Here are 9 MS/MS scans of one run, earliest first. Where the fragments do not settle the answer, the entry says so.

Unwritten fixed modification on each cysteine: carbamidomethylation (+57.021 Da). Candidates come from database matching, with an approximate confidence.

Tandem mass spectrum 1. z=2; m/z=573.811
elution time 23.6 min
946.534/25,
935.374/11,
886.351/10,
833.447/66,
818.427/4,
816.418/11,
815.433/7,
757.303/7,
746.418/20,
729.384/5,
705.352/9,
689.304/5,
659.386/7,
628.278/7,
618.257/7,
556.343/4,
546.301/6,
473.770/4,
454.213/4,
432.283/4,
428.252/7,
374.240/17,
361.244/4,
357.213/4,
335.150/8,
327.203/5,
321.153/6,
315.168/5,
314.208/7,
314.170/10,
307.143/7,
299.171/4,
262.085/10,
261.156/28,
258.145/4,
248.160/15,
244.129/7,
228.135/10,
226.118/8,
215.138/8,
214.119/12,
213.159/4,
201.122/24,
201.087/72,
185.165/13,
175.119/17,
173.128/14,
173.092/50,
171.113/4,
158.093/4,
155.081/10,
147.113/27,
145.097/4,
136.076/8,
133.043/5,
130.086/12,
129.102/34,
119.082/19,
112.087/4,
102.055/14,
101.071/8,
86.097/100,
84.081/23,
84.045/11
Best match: AEISSIRENK
Confidence in the match: 0.99
PTMs: none; From protein: Ankycorbin (RAI14, Q9P0K7); Species: Homo sapiens; Precursor neutral mass: 1145.607 Da
Peak identities: immonium E-H2O = 84.05, immonium K-NH3 = 84.08, immonium L/I = 86.10, immonium E = 102.06, immonium R-NH3 = 112.09, y1-H2O = 129.10, y1-NH3 = 130.09, y1 = 147.11, a2 = 173.09, int(IS-CO) = 173.13, b2 = 201.09, int(IS) = 201.12, y2-NH3 = 244.13, y2 = 261.16, b3 = 314.17, y8++ = 473.77, y4 = 546.30, y5 = 659.39, y6-NH3 = 729.38, y6 = 746.42, y7-H2O = 815.43, y7-NH3 = 816.42, y7 = 833.45, y8 = 946.53

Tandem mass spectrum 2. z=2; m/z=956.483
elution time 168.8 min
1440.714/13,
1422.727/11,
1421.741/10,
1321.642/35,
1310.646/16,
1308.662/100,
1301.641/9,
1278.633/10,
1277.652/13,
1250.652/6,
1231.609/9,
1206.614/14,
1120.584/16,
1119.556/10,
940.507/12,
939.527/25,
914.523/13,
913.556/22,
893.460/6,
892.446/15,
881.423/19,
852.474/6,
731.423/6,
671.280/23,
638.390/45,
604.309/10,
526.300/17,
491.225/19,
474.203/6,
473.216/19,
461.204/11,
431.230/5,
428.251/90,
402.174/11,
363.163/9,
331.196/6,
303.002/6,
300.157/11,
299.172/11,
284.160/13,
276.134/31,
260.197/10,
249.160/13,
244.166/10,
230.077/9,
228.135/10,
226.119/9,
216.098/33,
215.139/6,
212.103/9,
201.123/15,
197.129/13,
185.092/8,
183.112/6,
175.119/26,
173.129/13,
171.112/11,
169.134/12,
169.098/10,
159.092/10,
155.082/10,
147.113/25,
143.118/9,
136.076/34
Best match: SQFGALPADCNIPLPPSK
Confidence in the match: 0.90
PTMs: only the fixed ones; From protein: Protein diaphanous homolog 3 (DIAPH3, Q9NSV4); Species: Homo sapiens; Precursor neutral mass: 1910.951 Da
Peak identities: y1 = 147.11, b2 = 216.10, int(FGA) = 276.13, y3 = 331.20, b3 = 363.16, b4-H2O = 402.17, y4 = 428.25, b5-H2O = 473.22, b5-NH3 = 474.20, b5 = 491.23, b6 = 604.31, y6 = 638.39, int(PADCNI) = 671.28, y12 = 1308.66, y13 = 1421.74

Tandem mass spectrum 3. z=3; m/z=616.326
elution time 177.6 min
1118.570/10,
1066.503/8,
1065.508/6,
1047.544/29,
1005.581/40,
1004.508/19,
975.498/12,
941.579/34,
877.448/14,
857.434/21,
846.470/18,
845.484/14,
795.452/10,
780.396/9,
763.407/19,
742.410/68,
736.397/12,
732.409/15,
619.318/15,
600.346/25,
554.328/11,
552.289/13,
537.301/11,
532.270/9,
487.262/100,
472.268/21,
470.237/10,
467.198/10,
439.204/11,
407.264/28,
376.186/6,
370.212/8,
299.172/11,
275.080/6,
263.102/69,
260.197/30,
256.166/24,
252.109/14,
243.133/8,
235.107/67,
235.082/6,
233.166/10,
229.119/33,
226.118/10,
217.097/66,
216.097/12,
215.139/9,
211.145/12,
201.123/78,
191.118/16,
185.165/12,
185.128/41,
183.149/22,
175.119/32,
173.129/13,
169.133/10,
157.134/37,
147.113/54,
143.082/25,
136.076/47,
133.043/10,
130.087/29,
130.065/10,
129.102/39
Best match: IAALNALAACNYLPQSR via the M+1 peak
Confidence in the match: 0.90
PTMs: only the fixed ones; From protein: Transformation/transcription domain-associated protein (TRRAP, Q9Y4A5); Species: Homo sapiens; Precursor neutral mass: 1845.956 Da (M+1 peak)
Peak identities: immonium C(cam) = 133.04, immonium Y = 136.08, a2 = 157.13, y1 = 175.12, b2 = 185.13, b3 = 256.17, int(ALN) = 299.17, y4-NH3 = 470.24, y4 = 487.26, b6-NH3 = 537.30, b6 = 554.33, y5 = 600.35, y6 = 763.41, y7 = 877.45

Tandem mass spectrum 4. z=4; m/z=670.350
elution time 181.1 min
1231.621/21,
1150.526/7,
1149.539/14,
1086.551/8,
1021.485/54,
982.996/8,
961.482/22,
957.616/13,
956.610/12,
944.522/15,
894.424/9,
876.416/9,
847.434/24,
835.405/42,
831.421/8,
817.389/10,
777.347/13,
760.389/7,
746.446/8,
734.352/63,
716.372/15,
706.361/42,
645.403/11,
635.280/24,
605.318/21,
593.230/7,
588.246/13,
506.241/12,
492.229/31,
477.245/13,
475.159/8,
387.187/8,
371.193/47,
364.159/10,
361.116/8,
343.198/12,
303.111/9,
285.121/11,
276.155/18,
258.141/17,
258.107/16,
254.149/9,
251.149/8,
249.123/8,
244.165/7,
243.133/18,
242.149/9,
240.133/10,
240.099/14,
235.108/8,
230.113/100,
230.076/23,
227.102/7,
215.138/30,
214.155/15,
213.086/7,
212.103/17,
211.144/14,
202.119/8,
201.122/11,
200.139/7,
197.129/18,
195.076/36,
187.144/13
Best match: TQLEQLPEHIKEPIWETLSEEK via the M+1 peak
Confidence in the match: 0.90
PTMs: none; From protein: Small ribosomal subunit protein uS10m (MRPS10, P82664); Species: Homo sapiens; Precursor neutral mass: 2677.371 Da (M+1 peak)
Peak identities: a2 = 202.12, b2-H2O = 212.10, b2-NH3 = 213.09, b2 = 230.11, y2-H2O = 258.14, y2 = 276.16, b3 = 343.20, int(PEH) = 364.16, int(QLE) = 371.19, y3-H2O = 387.19, int(LPEH) = 477.25, y4 = 492.23, y5 = 605.32, y6 = 706.36, y7-H2O = 817.39, y7 = 835.41, y16++ = 983.00, y8 = 1021.49, y10 = 1231.62

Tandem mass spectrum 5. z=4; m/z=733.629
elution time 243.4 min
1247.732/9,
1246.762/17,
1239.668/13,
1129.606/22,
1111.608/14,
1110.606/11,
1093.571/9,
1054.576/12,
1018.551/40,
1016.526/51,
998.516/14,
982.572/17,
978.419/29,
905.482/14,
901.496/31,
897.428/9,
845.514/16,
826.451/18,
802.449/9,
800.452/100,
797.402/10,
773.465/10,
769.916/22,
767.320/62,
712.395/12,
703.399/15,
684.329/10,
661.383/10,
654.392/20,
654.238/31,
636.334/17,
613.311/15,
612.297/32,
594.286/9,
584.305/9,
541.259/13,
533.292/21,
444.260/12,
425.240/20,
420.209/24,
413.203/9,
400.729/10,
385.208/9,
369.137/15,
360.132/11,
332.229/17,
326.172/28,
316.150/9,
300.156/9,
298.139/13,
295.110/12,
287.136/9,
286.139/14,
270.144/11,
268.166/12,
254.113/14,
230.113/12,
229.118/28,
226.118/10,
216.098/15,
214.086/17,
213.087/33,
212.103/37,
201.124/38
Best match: FM[Oxidation]CAQLPNPVLDSISIIDTPGILSGEK
Confidence in the match: 0.90
PTMs: oxidation on M2; From protein: EH domain-containing protein 1 (EHD1, Q9H4M9); Species: Homo sapiens; Precursor neutral mass: 2930.487 Da
Peak identities: int(PGI) = 268.17, b2 = 295.11, y3-NH3 = 316.15, int(CAQ) = 360.13, y8++ = 400.73, y4 = 420.21, int(PVLD) = 425.24, y5 = 533.29, int(PNPVLD) = 636.33, b5 = 654.24, y7 = 703.40, b6 = 767.32, y8 = 800.45, y9 = 901.50, b8 = 978.42, y10-H2O = 998.52, y10 = 1016.53, y11-H2O = 1111.61, y11 = 1129.61

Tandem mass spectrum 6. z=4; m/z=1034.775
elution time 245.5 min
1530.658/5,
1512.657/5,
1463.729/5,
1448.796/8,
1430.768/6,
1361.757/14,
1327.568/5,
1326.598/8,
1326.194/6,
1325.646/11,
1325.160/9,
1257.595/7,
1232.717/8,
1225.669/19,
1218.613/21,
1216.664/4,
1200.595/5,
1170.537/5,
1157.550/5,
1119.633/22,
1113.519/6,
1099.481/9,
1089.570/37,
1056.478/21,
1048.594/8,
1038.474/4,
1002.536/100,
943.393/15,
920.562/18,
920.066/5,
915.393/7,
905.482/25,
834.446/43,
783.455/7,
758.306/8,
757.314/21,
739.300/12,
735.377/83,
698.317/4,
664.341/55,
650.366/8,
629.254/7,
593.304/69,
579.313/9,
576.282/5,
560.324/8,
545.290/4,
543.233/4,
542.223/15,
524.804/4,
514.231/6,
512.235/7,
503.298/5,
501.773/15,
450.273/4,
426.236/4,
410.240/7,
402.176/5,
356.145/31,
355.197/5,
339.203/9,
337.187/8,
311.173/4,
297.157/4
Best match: [Carbamyl]-LPEEWSQWLGGSSWPGYVRPLPPAAIESPAVAAPAYSR
Confidence in the match: 0.90
PTMs: carbamylation on the N-terminus; From protein: Heat shock protein beta-1 (HSPB1, P04792); Species: Homo sapiens; Precursor neutral mass: 4135.071 Da
Peak identities: y5++ = 297.16, int(AAPA) = 311.17, int(PPAA) = 337.19, int(PAVA) = 339.20, a3 = 355.20, int(PEE) = 356.15, int(WSQ) = 402.18, int(PAVAA) = 410.24, int(PPAAI) = 450.27, y10++ = 501.77, b4 = 512.24, int(PEEW) = 542.22, y11++ = 545.29, y5-NH3 = 576.28, int(PPAAIE) = 579.31, y5 = 593.30, int(PEEWS) = 629.25, y6 = 664.34, b5 = 698.32, y7 = 735.38, int(PEEWSQ) = 757.31, y8 = 834.45, y9 = 905.48, y10 = 1002.54, y11 = 1089.57, b8 = 1099.48, y12-H2O = 1200.60, y24-H2O++ = 1216.66, y12 = 1218.61, y24++ = 1225.67, b11 = 1326.60

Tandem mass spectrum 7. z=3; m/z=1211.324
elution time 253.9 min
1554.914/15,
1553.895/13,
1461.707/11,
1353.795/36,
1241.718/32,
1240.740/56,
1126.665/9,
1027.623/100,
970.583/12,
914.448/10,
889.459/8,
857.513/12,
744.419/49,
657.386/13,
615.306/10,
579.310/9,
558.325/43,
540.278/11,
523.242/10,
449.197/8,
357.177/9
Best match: SNDGKIEGLTAEFVN[Deamidated]LEFLSLINVGLISVSNLPK
Confidence in the match: 0.40
Next best: SNDGKIEGLTAEFVNLEFLSLINVGLISVSNLPK via the M+1 peak, 0.25; SNDGKIEGLTAEFVNLEFLSLIN[Deamidated]VGLISVSNLPK, 0.20
From protein: Acidic leucine-rich nuclear phosphoprotein 32 family member B (ANP32B, Q92688); Species: Homo sapiens; Precursor neutral mass: 3630.950 Da
Peak identities (top candidate): int(TAEF) = 449.20, y5 = 558.33, b6 = 615.31, y6 = 657.39, y7 = 744.42, y8 = 857.51, b9 = 914.45, y9 = 970.58, y10 = 1027.62, y11 = 1126.67, y13 = 1353.80, b14 = 1461.71, y15 = 1553.90

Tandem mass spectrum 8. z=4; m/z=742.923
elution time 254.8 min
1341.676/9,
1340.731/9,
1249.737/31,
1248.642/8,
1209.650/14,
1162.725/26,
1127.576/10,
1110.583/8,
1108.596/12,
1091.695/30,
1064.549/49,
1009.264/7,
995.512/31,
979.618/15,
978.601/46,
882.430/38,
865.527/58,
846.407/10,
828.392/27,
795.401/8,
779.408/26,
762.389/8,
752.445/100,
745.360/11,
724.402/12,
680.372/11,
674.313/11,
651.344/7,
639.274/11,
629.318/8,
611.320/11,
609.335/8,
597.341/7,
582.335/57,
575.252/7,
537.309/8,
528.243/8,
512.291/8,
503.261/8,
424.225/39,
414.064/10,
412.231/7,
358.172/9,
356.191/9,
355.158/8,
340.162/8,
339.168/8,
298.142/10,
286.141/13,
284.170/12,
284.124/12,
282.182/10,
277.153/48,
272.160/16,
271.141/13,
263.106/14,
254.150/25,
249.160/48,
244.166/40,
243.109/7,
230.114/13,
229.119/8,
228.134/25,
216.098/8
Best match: IYFLNQLGDLALSAAQSALLLGIGLQHK via the M+1 peak
Confidence in the match: 0.90
PTMs: none; From protein: RNA cytidine acetyltransferase (NAT10, Q9H0A0); Species: Homo sapiens; Precursor neutral mass: 2967.663 Da (M+1 peak)
Peak identities: int(QS) = 216.10, int(LN) = 228.13, int(DL) = 229.12, int(SAA) = 230.11, int(NQ) = 243.11, a2 = 249.16, int(ALS-H2O) = 254.15, int(AAQ) = 271.14, int(ALS) = 272.16, b2 = 277.15, y2 = 284.17, int(LGD) = 286.14, int(LNQ) = 356.19, int(SAAQ) = 358.17, y3 = 412.23, b3 = 424.23, int(FLNQ) = 503.26, b4 = 537.31, y5 = 582.34, b5 = 651.34, y7 = 752.45, b6-NH3 = 762.39, b6 = 779.41, y8 = 865.53, y9 = 978.60, b9 = 1064.55, y10 = 1091.70, y11 = 1162.73, b11 = 1248.64

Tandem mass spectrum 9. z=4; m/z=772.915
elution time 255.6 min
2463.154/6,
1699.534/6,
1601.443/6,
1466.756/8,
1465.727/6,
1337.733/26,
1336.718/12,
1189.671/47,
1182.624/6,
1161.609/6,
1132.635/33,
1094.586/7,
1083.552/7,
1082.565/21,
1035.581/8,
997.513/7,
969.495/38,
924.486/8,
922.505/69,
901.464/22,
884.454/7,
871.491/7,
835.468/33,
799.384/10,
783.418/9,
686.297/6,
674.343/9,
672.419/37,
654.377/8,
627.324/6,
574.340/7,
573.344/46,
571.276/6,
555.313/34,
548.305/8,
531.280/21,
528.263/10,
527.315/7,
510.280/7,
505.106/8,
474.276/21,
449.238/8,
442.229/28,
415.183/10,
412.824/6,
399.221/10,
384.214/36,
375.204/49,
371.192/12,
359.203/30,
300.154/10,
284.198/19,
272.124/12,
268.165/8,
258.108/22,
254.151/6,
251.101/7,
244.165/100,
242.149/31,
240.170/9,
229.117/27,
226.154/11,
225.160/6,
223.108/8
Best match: GLIDGVVEADLVEALQEFGPISYVVVMPK via the M+1 peak
Confidence in the match: 0.90
PTMs: none; From protein: Heterogeneous nuclear ribonucleoprotein L (HNRNPL, P14866); Species: Homo sapiens; Precursor neutral mass: 3087.631 Da (M+1 peak)
Peak identities: int(SY-CO) = 223.11, y2-H2O = 226.15, int(ID) = 229.12, int(LQ) = 242.15, y2 = 244.17, int(SY) = 251.10, int(QE) = 258.11, int(GPI) = 268.17, int(DGV) = 272.12, b3 = 284.20, int(VEA) = 300.15, int(LQE) = 371.19, y3 = 375.20, b4 = 399.22, int(VEAD) = 415.18, int(EALQ) = 442.23, int(SYVV) = 449.24, y4 = 474.28, a6 = 527.32, b6 = 555.31, y5 = 573.34, b7 = 654.38, y6 = 672.42, b8 = 783.42, y7 = 835.47, y8 = 922.51, b10 = 969.50, y9 = 1035.58, b11 = 1082.57, y10 = 1132.64, y11 = 1189.67, y12 = 1336.72, y12 isotope = 1337.73

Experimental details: The sample derives from Homo sapiens. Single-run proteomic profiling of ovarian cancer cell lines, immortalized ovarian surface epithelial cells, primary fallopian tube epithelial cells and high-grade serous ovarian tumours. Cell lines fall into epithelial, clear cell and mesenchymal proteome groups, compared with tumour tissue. Recorded for this sample: material: cell line; strain: OVKATE. The protease used was trypsin. Peptides were fragmented with HCD.